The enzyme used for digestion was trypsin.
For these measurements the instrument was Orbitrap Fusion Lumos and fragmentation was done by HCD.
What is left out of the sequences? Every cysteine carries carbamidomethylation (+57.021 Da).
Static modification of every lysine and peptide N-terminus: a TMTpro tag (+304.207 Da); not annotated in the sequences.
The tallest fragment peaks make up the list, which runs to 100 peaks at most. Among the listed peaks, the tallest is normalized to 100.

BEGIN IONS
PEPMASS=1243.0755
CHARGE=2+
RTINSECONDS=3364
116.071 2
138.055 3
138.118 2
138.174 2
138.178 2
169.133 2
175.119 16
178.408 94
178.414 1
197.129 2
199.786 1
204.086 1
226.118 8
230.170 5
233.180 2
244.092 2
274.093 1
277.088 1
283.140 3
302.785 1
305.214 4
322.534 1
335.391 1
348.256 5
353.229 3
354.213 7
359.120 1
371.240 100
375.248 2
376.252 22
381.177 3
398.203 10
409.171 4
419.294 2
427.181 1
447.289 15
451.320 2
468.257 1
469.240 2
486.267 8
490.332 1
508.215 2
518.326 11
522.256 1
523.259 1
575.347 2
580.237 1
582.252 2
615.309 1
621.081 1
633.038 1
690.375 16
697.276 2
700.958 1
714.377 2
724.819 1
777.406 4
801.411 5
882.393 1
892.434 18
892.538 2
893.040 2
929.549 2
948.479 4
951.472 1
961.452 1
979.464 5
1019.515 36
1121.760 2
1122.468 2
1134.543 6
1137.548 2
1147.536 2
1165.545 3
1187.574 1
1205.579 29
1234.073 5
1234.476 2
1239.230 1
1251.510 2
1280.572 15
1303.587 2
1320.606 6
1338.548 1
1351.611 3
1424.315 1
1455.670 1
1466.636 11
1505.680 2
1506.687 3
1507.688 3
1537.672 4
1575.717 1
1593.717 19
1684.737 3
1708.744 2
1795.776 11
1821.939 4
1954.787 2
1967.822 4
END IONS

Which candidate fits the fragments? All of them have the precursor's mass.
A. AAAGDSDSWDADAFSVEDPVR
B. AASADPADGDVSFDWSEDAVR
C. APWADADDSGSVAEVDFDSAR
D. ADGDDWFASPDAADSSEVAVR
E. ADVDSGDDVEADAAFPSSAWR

A, peptide AAAGDSDSWDADAFSVEDPVR. The number of matched b and y ions is 30 for A, 3 for B, 2 for C, 3 for D and 2 for E.

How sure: confident, 99%
Fragment ions: 175.119 y_1 | 371.240 y_3 | 486.267 y_4 | 615.309 y_5 | 714.377 y_6 | 801.411 y_7 | 948.479 y_8 | 1019.515 y_9 | 1134.543 y_10 | 1205.579 y_11 | 1320.606 y_12 | 1506.687 y_13 | 1593.717 y_14 | 1708.744 y_15 | 1795.776 y_16 | 1967.822 y_18 | 376.252 b_1 | 447.289 b_2 | 518.326 b_3 | 575.347 b_4 | 690.375 b_5 | 777.406 b_6 | 892.434 b_7 | 979.464 b_8 | 1165.545 b_9 | 1280.572 b_10 | 1351.611 b_11 | 1466.636 b_12 | 1537.672 b_13 | 1684.737 b_14 | 353.229 y_3-H2O | 354.213 y_3-NH3 | 468.257 y_4-H2O | 469.240 y_4-NH3 | 1187.574 y_11-H2O | 1303.587 y_12-NH3 | 1575.717 y_14-H2O | 961.452 b_8-H2O | 1147.536 b_9-H2O | 348.256 a_1 | 419.294 a_2 | 490.332 a_3 | 951.472 a_8 | 1137.548 a_9 | 1234.073 prec-H2O^2+ | 169.133 internal-PV-CO | 197.129 internal-PV | 244.092 internal-AGD | 305.214 intact tag | 1507.688 y_13 isotope